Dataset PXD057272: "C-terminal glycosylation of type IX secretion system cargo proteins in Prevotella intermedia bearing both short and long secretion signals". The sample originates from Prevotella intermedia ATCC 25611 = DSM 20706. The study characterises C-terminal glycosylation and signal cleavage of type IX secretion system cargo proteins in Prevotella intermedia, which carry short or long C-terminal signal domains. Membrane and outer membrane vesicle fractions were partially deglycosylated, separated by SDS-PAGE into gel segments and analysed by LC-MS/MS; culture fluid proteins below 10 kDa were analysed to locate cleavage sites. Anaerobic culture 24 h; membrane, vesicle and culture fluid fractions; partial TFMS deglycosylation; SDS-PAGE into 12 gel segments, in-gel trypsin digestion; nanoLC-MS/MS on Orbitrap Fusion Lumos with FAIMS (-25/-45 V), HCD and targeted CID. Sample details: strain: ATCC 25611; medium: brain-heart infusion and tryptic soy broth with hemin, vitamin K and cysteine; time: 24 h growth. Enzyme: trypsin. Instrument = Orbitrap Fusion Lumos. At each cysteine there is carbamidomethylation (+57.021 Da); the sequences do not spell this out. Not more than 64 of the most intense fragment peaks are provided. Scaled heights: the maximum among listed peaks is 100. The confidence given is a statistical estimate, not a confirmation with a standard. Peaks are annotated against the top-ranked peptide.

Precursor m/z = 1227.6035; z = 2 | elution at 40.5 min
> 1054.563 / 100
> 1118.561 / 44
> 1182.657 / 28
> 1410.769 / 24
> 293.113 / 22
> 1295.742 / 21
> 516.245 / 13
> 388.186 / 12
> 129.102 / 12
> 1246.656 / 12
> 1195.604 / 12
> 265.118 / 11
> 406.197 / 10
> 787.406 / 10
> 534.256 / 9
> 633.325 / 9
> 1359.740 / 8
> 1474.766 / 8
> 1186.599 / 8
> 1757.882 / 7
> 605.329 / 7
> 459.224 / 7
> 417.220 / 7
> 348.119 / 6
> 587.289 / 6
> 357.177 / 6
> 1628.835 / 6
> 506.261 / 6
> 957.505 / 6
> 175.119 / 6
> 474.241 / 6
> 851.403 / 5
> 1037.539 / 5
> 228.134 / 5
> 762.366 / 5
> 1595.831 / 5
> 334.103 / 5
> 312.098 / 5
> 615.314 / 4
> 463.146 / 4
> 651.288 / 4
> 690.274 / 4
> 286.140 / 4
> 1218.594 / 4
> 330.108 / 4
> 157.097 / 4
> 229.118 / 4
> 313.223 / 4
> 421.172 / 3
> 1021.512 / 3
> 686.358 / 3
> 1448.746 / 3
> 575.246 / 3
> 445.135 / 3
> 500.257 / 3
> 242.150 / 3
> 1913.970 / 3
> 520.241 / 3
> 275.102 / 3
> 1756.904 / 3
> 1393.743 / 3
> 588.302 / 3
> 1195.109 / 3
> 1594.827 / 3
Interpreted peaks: 1054.563 is y11-CH4SO, 1118.561 is y11, 1182.657 is y12-CH4SO, 1410.769 is y14-CH4SO, 293.113 is b2, 1295.742 is y13-CH4SO, 516.245 is b5-H2O, 388.186 is b3-H2O, 1246.656 is y12, 1195.604 is p-CH4SO^2, 265.118 is a2, 406.197 is b3, 787.406 is y8-CH4SO, 534.256 is b5, 633.325 is b6, 1359.740 is y13, 1474.766 is y14, 1757.882 is y16-CH4SO, 605.329 is a6, 459.224 is b4-H2O, 417.220 is y4, 587.289 is y6-CH4SO, 357.177 is AGVE internal, 1628.835 is y15-CH4SO, 506.261 is a5, 957.505 is y10-CH4SO, 175.119 is y1, 851.403 is y8, 228.134 is AGV internal, 762.366 is b7, 615.314 is b6-H2O, 463.146 is EW(+31.99)D internal, 651.288 is y6, 286.140 is GVE internal, 1218.594 is p-H2O^2, 1021.512 is y10, 686.358 is y7-CH4SO, 445.135 is EW(+31.99)D-H2O internal, 500.257 is y5-CH4SO, 242.150 is LAG internal, 1913.970 is y18-CH4SO, 275.102 is b2-H2O
Top hit: EYLAGVEW(+31.99)DIKPGITVSM(+15.99)GGQR
Confidence: 90%
Other candidates: none found
Modified residues: dioxidation on W8 and oxidation on M18
Monoisotopic mass: 2453.1897 Da
Bond coverage: 14 of 21
Neutral mass: 2453.192 Da
Order not fixed by the main ion series: E1-Y2, A4-G5, G13-I14, T15-V16, S17-M18, G19-Q21